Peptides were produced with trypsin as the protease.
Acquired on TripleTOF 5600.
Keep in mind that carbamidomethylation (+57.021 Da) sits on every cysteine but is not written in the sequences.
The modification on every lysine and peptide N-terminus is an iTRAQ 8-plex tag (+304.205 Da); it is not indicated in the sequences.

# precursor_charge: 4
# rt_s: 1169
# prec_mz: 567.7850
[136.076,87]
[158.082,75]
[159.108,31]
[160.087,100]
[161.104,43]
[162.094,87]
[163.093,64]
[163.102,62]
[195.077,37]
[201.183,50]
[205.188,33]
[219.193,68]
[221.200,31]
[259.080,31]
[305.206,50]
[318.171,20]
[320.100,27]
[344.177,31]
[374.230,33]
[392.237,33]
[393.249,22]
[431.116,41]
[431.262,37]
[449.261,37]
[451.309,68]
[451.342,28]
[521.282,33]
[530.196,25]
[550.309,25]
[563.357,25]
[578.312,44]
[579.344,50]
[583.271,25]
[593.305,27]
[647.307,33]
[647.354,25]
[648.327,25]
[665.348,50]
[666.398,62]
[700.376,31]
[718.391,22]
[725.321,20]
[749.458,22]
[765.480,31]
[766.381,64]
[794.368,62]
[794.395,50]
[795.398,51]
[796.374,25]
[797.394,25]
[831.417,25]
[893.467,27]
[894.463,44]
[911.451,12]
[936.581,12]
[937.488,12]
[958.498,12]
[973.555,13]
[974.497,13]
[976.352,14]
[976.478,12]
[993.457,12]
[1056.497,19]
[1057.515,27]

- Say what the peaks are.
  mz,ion
136.076,immonium Y
666.398,y3+
665.348,b4+
794.395,b5+
578.312,b3+
449.261,b2+
431.262,b2-H2O+
374.230,y4-H2O++
392.237,b1+
765.480,y4+
893.467,b6+
550.309,a3+
1056.497,b7+

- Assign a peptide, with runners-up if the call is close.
  SGESEVYQM(ox)GDVSQK
Chance of being right: 99%

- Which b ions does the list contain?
  b1, b2, b3, b4, b5, b6 and b7.